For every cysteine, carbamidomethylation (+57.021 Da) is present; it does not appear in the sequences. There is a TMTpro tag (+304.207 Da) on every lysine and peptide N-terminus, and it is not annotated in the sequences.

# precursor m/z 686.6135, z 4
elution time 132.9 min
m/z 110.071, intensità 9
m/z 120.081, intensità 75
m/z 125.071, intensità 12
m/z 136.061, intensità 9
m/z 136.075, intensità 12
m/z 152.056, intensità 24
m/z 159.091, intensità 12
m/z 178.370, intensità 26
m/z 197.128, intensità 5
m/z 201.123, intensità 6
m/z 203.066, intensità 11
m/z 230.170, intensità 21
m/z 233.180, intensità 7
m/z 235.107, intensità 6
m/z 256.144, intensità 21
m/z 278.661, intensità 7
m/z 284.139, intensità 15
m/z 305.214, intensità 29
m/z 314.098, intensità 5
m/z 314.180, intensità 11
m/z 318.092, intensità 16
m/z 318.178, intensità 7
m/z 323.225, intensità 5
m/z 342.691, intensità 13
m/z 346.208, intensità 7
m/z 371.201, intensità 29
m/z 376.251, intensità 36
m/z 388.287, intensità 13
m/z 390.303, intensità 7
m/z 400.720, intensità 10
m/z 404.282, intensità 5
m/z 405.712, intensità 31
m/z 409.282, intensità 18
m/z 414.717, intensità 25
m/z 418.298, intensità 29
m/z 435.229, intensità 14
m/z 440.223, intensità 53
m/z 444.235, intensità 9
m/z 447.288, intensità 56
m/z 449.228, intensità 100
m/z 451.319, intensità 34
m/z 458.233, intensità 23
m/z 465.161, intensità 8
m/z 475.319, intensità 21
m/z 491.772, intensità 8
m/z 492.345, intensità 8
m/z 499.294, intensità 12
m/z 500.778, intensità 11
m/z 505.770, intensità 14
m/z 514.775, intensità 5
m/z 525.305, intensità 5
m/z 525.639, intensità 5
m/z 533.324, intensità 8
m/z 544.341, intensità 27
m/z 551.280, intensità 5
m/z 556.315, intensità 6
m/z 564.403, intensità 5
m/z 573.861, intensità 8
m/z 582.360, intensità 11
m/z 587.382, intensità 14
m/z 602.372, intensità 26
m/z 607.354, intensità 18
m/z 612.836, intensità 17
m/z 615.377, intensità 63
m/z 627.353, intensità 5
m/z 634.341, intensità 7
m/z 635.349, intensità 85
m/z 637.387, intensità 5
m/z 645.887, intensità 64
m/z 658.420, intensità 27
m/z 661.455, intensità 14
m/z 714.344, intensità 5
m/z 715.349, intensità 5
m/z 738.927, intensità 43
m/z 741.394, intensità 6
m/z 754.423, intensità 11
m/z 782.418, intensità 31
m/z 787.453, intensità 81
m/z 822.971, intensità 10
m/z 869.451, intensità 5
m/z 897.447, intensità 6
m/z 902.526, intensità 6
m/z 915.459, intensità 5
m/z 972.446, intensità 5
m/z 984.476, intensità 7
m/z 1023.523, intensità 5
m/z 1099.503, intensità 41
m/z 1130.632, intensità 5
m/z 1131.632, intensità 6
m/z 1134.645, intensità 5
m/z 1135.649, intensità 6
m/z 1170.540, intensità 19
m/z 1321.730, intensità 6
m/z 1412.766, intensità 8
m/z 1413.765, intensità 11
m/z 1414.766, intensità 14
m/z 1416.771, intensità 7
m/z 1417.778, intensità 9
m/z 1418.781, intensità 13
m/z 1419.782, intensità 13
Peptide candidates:
- LGCFSDDAPWSGTLDRPLK (prob. 0.99)
Modifications: only the fixed ones; Mass error: -1.7 ppm; Order not shown by the fragments: T13-D15
Ions assigned: 451.319 = y(1), 564.403 = y(2), 661.455 = y(3), 409.282 = y(4)^2, 573.861 = y(7)^2, 602.372 = y(8)^2, 645.887 = y(9)^2, 738.927 = y(10)^2, 787.453 = y(11)^2, 525.305 = y(11)^3, 822.971 = y(12)^2, 418.298 = b(1), 475.319 = b(2), 635.349 = b(3), 782.418 = b(4), 869.451 = b(5), 984.476 = b(6), 1099.503 = b(7), 1170.540 = b(8), 390.303 = a(1), 607.354 = a(3), 754.423 = a(4), 318.092 = int SDD, 465.161 = int FSDD, 120.081 = imm(F), 159.091 = imm(W), 305.214 = intact tag, 525.639 = y(11)^3 13C

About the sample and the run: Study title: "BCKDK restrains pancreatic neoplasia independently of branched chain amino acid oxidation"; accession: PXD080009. Sample from Mus musculus. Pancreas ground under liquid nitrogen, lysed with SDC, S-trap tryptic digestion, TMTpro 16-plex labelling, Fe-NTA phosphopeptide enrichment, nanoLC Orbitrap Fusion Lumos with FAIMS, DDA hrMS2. Recorded for this sample: material: pancreas tissue; extract: phosphopeptide enrichment (Fe-NTA). Proteolytic enzyme: trypsin. The peptide ions were fragmented by HCD; the mass spectrometer was Orbitrap Fusion Lumos.